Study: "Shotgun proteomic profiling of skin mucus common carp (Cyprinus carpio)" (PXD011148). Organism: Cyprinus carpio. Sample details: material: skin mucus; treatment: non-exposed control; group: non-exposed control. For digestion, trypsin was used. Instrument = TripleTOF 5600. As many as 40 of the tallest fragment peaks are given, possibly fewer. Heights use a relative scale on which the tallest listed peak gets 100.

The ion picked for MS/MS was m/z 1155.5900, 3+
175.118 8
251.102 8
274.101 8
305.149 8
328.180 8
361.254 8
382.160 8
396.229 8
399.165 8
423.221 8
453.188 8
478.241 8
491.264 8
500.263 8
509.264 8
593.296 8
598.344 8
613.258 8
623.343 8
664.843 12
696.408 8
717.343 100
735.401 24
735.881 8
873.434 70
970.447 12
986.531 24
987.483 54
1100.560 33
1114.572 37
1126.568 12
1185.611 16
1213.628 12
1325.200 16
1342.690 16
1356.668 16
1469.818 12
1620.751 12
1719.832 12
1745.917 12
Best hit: KGSTLQEELQAGNIYIVDYEILNGVPAASSER (very likely, 90%)
Modifications: none | Theoretical neutral mass: 3463.7471 Da | Precursor error: +0.3 ppm | Backbone bonds with an ion: 13 of 31 | Order taken from the database: K1-E8, G12-N13, I14-I16, V17-Y19, N23-G24, P26-E31
Interpreted peaks: 175.118 (y1), 717.343 (y7), 987.483 (y10), 1100.560 (y11), 1342.690 (y13), 1719.832 (y16), 873.434 (b8), 986.531 (b9), 1114.572 (b10), 1185.611 (b11), 1356.668 (b13), 1745.917 (b16), 1126.568 (b20(2+)), 1325.200 (b24(2+)), 970.447 (y10-NH3)